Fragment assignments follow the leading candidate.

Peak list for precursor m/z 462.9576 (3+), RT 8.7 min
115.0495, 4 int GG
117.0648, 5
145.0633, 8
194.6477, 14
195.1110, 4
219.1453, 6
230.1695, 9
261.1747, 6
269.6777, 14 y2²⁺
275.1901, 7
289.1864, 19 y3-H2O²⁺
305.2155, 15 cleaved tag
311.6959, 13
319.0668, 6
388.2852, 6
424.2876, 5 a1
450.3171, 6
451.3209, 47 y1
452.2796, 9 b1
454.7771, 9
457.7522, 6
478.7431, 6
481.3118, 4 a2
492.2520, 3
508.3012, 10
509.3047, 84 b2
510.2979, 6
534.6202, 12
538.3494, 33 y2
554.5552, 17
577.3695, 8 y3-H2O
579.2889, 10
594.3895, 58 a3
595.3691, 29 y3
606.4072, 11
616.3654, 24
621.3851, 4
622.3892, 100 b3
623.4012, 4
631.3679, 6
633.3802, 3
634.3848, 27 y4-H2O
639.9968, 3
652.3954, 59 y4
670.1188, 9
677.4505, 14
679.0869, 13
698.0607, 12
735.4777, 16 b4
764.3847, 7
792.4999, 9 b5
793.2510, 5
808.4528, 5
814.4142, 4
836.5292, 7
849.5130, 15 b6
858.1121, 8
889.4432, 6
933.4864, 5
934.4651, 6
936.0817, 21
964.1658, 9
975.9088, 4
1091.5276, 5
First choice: [+304.2071]-FGLLGGSK[+304.2071] (prob. 99%)
Modifications: a TMTpro tag on the N-terminus and a TMTpro tag on K8
Precursor error: -1.3 ppm
Share of listed intensity explained: 60%
Backbone bonds with an ion: 7 of 7
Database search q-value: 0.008
Protein's organism: Homo sapiens
Observed mass: 1385.851 Da

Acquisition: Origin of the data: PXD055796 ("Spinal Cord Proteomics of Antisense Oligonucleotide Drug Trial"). The sample was sourced from Homo sapiens. Conditions of this sample: run type: fraction series; material: spinal cord tissue; extract: high-pH reversed-phase peptide fraction; fraction: 43. Digested with trypsin. The fragmentation method was HCD, and the measurements were made on Orbitrap Astral.